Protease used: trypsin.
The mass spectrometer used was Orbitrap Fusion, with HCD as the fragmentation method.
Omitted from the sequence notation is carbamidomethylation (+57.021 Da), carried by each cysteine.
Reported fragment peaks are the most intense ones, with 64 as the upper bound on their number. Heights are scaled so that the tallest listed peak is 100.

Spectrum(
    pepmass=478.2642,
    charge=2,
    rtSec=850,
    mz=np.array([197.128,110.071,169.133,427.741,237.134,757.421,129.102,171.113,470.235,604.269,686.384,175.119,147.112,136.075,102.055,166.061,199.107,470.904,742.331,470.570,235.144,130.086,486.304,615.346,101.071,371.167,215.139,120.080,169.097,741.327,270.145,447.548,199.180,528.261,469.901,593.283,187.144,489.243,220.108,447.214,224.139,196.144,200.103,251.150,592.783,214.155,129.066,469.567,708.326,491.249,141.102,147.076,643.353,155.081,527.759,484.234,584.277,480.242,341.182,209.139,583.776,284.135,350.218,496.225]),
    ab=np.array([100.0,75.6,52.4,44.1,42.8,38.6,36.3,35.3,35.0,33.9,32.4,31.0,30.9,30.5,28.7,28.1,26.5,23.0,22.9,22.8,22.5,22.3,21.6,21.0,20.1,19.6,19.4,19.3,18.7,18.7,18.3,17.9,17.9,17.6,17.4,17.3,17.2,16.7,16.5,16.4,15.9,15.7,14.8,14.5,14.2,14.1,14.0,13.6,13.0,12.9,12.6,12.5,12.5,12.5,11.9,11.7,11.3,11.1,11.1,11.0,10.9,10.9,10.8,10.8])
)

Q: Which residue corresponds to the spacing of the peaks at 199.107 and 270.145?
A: The two peaks differ by 71.038; this matches alanine (A), residue mass 71.037.

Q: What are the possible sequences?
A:
1) TPAAEITPR 99%

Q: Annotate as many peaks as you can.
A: 175.119 is y1 +R; 486.304 is y4 +ITP; 615.346 is y5 +E; 686.384 is y6 +A; 757.421 is y7 +A; 427.741 is y8++ +P; 199.107 is b2 +TP; 270.145 is b3 +A; 341.182 is b4 +A; 235.144 is y4-NH3++; 171.113 is a2; 102.055 is Imm-E

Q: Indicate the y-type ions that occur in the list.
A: y1, y4, y5, y6, y7 and y8.

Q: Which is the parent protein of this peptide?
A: Spermidine/putrescine import ATP-binding protein PotA (potA, P69876), residues 119 to 127.

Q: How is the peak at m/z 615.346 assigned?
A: Peak m/z 615.346 -> y5: the last 5 residues (EITPR), charge 1+.

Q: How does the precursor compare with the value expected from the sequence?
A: From the calculated m/z, 478.2640, an error of +0.4 ppm follows.